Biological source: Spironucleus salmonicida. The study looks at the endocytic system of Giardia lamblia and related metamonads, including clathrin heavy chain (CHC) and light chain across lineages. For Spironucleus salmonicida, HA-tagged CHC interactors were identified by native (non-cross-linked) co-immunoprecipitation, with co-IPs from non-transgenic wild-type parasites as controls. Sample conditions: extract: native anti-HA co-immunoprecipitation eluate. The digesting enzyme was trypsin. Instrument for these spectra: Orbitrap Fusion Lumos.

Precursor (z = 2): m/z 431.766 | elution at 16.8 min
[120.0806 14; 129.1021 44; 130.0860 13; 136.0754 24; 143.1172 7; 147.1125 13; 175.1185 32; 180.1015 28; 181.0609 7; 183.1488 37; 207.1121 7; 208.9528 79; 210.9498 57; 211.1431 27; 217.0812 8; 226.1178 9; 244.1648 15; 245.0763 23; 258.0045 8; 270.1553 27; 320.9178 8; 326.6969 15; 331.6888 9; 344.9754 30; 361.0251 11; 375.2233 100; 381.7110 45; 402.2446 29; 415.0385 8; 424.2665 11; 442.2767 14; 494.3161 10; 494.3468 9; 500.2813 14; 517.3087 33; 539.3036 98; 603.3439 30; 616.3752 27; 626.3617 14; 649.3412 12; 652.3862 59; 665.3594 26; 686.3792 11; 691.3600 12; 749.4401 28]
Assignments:
mz,ion
175.12,y1+
402.24,y3+
539.30,y4+
270.16,y4++
652.39,y5+
326.70,y5++
749.44,y6+
375.22,y6++
211.14,b2+
183.15,a2+
Shortlist: {"LPLHQVR": 0.98}
Modifications: none
Formula: C39H67N13O9
Theoretical neutral mass: 861.5185 Da
Backbone bonds with an ion: 5 of 6